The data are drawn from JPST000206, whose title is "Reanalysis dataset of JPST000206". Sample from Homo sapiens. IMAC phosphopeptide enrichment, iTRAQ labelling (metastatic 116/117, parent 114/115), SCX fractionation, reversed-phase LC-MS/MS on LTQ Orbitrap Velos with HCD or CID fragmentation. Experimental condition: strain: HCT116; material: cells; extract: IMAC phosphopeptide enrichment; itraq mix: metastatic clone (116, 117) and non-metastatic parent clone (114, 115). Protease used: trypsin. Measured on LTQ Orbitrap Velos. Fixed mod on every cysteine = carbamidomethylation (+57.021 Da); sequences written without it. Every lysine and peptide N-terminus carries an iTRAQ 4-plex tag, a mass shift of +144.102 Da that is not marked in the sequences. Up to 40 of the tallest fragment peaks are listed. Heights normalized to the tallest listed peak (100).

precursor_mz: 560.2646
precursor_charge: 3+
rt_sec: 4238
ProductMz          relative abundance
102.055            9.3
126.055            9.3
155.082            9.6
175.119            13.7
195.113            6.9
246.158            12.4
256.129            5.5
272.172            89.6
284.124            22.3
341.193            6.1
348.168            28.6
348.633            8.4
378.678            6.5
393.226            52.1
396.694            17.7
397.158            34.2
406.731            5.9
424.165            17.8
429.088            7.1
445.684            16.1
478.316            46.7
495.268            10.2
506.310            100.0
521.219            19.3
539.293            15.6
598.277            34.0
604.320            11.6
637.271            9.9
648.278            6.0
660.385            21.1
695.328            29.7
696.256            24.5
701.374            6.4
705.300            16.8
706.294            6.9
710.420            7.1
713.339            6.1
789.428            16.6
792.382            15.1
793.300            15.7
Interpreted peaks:
175.119: y1+
272.172: y2+
696.256: y5+
348.633: y5++
397.158: y6++
445.684: y7++
246.158: b1+
393.226: b2+
506.310: b3+
660.385: b5+
789.428: b6+
341.193: y3-H3PO4+
598.277: y5-H3PO4+
695.328: y6-H3PO4+
348.168: y6-H3PO4++
792.382: y7-H3PO4+
396.694: y7-H3PO4++
478.316: a3+
155.082: internal PG
195.113: internal PP
284.124: internal PGE
102.055: Imm-E
Putative IDs:
1. TFLPGEPPPCS(ph)PR	99%
Mods: phosphorylation on S11; Share of listed intensity explained: 77%; Protein match: BAH and coiled-coil domain-containing protein 1 (BAHCC1, Q9P281); Residues: 1131-1143; Precursor neutral mass: 1677.772 Da; Order taken from the database: P4-G5, P9-S11